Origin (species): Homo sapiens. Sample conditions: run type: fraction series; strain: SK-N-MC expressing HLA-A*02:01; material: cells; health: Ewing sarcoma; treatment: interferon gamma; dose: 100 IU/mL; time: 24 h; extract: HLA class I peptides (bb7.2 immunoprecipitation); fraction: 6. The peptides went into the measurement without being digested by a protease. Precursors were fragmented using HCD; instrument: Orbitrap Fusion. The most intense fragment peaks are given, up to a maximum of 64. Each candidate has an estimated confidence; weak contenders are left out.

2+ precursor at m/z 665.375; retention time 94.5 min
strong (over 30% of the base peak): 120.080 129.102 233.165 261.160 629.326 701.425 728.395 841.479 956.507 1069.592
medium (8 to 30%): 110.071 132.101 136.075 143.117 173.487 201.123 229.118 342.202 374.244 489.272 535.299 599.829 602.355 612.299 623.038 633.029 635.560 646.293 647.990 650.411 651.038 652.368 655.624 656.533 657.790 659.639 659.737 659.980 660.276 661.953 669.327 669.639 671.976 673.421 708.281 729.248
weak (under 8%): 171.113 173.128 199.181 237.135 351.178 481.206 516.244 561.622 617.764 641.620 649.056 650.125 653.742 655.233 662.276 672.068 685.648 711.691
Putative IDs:
1. FLIDIVPRDEL (0.99)
PTMs: none
Calculated mass: 1328.7340 Da
Cleavages seen: 6 of 10
Organism: Homo sapiens
Annotated peaks: 120.080 immonium F | 132.101 y1 | 201.123 internal ID-CO | 229.118 internal ID | 233.165 a2 | 261.160 b2 | 342.202 internal LID | 374.244 b3 | 489.272 b4 | 599.829 b10++ | 602.355 b5 | 612.299 y5-NH3 | 629.326 y5 | 701.425 b6 | 728.395 y6 | 841.479 y7 | 956.507 y8